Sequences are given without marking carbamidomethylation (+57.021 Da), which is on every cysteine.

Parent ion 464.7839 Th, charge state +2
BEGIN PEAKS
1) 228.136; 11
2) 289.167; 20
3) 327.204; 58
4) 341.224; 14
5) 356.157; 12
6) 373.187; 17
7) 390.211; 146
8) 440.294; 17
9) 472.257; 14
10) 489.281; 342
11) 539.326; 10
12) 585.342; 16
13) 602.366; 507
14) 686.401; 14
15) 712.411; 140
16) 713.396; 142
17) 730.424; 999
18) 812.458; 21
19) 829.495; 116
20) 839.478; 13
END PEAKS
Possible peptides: {"VVQIVTNR": "very high, 99%"}
Modified residues: none
Formula: C40H73N13O12
Precursor mass error: +3.3 ppm
Matched intensity: 98%
Bond coverage: 6 of 7
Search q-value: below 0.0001
Measured neutral mass: 927.553 Da
Stretches of unproven order: N7-R8
Peak labels: y6 730.424, y5 602.366, y4 489.281, y3 390.211, y6-NH3 713.396, y6-H2O 712.411, y7 829.495, b3 327.204, y7-NH3 812.458, y2 289.167, y3-NH3 373.187, b4 440.294, y5-NH3 585.342, y4-NH3 472.257, int(VQ) 228.136

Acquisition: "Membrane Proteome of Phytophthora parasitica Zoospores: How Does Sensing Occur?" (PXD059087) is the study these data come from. Material from Phytophthora nicotianae was analysed. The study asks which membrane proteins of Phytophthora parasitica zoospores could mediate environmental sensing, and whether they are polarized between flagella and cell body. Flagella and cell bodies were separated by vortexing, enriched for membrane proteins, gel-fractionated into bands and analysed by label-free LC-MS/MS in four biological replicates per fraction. Flagella and cell bodies separated, membrane proteins enriched (Mem-PER kit), SDS-PAGE gel bands trypsin-digested, C18 desalted; nanoElute C18 Aurora column, timsTOF Pro, positive DDA-PASEF, PEAKS label-free quantification. Sample details: material: zoospore flagella membrane fraction; time: zoospore stage; medium: V8 liquid medium, then 2% water agar for 7 days, zoospores released in water; extract: membrane-enriched (Mem-PER), SDS-PAGE gel band in-gel tryptic digest. Cleaved with trypsin. Instrument | timsTOF Pro.